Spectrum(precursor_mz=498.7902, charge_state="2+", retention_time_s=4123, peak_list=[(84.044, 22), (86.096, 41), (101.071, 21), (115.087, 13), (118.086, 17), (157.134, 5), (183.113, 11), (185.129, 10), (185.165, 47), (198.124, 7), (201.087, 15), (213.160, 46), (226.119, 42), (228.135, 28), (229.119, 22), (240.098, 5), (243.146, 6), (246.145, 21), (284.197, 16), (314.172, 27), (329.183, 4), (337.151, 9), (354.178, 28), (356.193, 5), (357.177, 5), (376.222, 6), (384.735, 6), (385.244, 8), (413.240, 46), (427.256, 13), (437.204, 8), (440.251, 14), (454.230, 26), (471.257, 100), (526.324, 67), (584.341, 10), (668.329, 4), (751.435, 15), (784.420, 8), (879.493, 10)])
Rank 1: VLAEIPQQV
Estimated probability: 0.75
Close rivals: VLAELPQQV, probability 0.25
Ion assignments for the first candidate:
m/z 471.257: y4
m/z 526.324: b5
m/z 185.165: a2
m/z 413.240: b4
m/z 213.160: b2
m/z 226.119: internal PQ
m/z 86.096: imm. L/I
m/z 354.178: internal PQQ
m/z 228.135: y2-H2O
m/z 314.172: internal LAE
m/z 454.230: y4-NH3
m/z 229.119: y2-NH3
m/z 84.044: imm. E-H2O
m/z 101.071: imm. Q
m/z 246.145: y2
m/z 118.086: y1
m/z 284.197: b3
m/z 751.435: b7
m/z 201.087: internal AE
m/z 427.256: internal LAEI
m/z 879.493: b8
m/z 185.129: internal LA
m/z 584.341: y5
m/z 784.420: y7
m/z 385.244: a4
m/z 198.124: internal PQ-CO
m/z 356.193: y3-H2O
m/z 357.177: y3-NH3
m/z 157.134: internal LA-CO

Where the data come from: Sample organism: Homo sapiens. Experimental condition: run type: fraction series; strain: SK-N-MC expressing HLA-A*02:01; material: cells; health: Ewing sarcoma; treatment: interferon gamma; dose: 100 IU/mL; time: 24 h; extract: HLA class I peptides (bb7.2 immunoprecipitation); fraction: 7. Protease treatment was omitted before the peptides were measured. The instrument was Orbitrap Fusion, and the fragmentation method was HCD.